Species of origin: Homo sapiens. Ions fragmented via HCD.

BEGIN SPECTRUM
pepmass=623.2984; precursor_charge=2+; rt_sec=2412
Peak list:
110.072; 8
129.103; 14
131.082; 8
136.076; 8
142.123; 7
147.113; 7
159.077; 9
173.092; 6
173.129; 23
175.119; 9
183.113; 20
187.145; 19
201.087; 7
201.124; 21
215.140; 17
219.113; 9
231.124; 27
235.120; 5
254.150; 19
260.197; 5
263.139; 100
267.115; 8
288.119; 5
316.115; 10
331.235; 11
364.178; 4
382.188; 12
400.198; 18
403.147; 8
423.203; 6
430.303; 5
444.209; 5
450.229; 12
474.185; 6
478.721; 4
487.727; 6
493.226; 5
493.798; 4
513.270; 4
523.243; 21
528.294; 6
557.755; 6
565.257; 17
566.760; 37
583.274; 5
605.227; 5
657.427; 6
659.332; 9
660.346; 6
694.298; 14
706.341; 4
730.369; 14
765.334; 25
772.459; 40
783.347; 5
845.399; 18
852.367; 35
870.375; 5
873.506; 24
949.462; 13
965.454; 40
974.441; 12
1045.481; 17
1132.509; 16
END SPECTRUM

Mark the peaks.
263.139 y2 +PF
400.198 y3 +H
528.294 y4 +K
659.332 y5 +M
730.369 y6 +A
845.399 y7 +D
423.203 y7^2
974.441 y8 +E
487.727 y8^2
1045.481 y9 +A
523.243 y9^2
1132.509 y10 +S
566.760 y10^2
201.124 b2 +IS
382.188 y3-H2O
478.721 y8-H2O^2
557.755 y10-H2O^2
183.113 b2-H2O
254.150 b3-H2O
965.454 b9-H2O
173.129 a2
131.082 SA-CO internal
159.077 SA internal
173.092 AE-CO internal
201.087 AE internal
235.120 HP internal
288.119 SAE internal
316.115 AED internal
403.147 SAED internal
110.072 Imm-H

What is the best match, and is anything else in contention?
ISAEDAMKHPF 99%